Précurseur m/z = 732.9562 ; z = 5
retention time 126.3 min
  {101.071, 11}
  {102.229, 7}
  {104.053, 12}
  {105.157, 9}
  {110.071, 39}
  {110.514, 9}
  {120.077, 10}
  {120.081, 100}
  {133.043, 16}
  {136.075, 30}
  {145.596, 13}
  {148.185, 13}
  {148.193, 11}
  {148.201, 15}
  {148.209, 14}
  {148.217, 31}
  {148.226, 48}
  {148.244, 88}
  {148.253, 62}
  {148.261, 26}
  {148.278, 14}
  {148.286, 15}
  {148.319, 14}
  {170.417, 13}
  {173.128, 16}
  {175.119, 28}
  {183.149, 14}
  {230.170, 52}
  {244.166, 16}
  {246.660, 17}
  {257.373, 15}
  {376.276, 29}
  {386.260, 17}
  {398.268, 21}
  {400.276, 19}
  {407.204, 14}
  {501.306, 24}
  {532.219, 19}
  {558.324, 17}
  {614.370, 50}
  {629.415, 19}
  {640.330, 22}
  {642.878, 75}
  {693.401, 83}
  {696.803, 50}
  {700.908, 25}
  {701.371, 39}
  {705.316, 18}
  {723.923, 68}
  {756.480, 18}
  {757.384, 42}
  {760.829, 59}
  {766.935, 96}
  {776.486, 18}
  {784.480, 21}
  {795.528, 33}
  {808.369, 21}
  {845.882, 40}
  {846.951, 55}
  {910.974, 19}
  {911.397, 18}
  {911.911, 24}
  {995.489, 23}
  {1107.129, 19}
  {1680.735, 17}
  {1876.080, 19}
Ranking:
#1 EGSSHNWQHITDQIGMFC(+57.02)FTGLK(+229.16)PEQVER [90%]
Elemental formula: C157[13C]4H243N44[15N]O49S2 | Calculated mass: 3659.7452 Da | Precursor error: -0.2 ppm | Intensity explained: 46% | Bonds covered: 12 of 28 | Protein: Aspartate aminotransferase (GOT2, A0ABI7W0V2) | Location: 322-350 | Protein's organism: Felis catus | Observed mass: 3659.745 Da | Residues the ladder does not order: E1-H9, I10-D12, I14-G15, L22-K23, P24-E28
Peaks accounted for: y1 (175.119), y6 (757.384), y8^2 (614.370), y9^2 (642.878), y10^2 (693.401), y11^2 (766.935), y12^2 (846.951), b9^2 (532.219), b12^2 (696.803), b13^2 (760.829), b15^2 (845.882), b16^2 (911.397), b14-18^2 (808.369), internal TGLK(+229.16) (629.415), Q immonium (101.071), M immonium (104.053), H immonium (110.071), F immonium (120.081), C(cam) immonium (133.043), cleaved tag (230.170)

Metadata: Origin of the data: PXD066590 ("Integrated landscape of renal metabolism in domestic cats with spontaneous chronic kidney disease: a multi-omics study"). The sample was taken from Felis catus. The sample: material: kidney medulla. Digestion of the proteins employed trypsin. Spectra were acquired on Orbitrap Fusion Lumos.